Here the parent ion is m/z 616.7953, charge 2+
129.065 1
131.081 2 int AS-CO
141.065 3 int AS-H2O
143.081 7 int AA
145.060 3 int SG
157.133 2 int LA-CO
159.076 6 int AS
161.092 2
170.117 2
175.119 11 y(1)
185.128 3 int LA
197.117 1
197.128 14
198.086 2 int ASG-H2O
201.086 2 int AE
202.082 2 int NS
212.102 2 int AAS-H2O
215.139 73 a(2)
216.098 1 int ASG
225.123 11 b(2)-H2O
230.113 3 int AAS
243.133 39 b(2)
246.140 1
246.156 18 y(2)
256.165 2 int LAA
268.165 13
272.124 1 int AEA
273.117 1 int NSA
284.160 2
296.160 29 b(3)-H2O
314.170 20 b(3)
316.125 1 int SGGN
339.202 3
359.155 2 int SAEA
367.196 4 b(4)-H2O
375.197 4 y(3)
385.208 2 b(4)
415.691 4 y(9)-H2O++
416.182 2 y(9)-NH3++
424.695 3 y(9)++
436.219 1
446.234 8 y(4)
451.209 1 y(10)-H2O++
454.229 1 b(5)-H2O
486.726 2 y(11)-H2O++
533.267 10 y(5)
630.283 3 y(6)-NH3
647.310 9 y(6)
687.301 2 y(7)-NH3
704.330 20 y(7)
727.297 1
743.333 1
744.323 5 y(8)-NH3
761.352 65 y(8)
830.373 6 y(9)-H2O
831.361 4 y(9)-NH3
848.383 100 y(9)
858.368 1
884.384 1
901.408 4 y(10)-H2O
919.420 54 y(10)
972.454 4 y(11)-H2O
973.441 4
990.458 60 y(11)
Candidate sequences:
- ELAASGGNSAEAR	0.99
PTMs: none | Monoisotopic mass: 1231.5793 Da | Error: -2.6 ppm | Share of listed intensity explained: 93% | Cleavages seen: 11 of 12 | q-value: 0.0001 | Species: Marchantia polymorpha | Residues whose order the peaks leave open: E1-L2

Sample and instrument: Sample from Marchantia polymorpha. The proteins underwent trypsin digestion. The measurements used Orbitrap Exploris 480 as the mass spectrometer and HCD for fragmentation.